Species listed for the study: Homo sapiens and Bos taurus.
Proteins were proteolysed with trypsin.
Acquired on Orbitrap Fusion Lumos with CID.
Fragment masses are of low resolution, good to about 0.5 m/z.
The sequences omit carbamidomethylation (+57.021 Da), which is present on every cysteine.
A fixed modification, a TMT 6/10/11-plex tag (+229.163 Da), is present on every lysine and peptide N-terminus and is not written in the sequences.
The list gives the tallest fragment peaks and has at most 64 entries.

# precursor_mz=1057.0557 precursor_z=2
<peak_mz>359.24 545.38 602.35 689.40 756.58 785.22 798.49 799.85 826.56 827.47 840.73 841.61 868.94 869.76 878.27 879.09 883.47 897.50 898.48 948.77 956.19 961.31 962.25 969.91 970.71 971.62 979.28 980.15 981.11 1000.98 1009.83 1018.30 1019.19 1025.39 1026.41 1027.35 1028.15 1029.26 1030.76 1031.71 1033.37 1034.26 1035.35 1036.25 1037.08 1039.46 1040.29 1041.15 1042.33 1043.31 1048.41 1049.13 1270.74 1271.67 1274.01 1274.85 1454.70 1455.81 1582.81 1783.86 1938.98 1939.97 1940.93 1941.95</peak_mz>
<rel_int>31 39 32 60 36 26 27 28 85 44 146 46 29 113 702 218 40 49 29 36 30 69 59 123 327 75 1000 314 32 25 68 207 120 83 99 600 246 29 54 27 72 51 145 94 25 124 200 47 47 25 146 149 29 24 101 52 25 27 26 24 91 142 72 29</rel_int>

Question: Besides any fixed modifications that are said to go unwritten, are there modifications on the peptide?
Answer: No, there is none to report.

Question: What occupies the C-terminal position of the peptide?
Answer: R (arginine).

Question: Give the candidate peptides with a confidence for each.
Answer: EWGSHAQTSQIQSIRR, very high

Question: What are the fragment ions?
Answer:
b_1 359.24
b_2 545.38
b_3 602.35
b_4 689.40
y_13(2+) 756.58
a_5 798.49
b_5 826.56
b_5 M+1 827.47
y_15(2+) 878.27
y_7-NH3 883.47
b_6 897.50
b_6 M+1 898.48
b_15(2+) 969.91
b_7 1025.39
y_11-NH3 1270.74
y_11-NH3 M+1 1271.67
b_11 1454.70
b_11 M+1 1455.81
b_12 1582.81
b_15 1938.98

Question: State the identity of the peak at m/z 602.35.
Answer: What appears at m/z 602.35 is b_3, namely the first 3 residues (EWG), charge 1+.

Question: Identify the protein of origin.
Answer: Beta-crystallin A3 (CRYBA1, P05813, Homo sapiens), residues 197 to 212 (not unique: other genes encoding it, 1).

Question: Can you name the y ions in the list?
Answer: y13 and y15.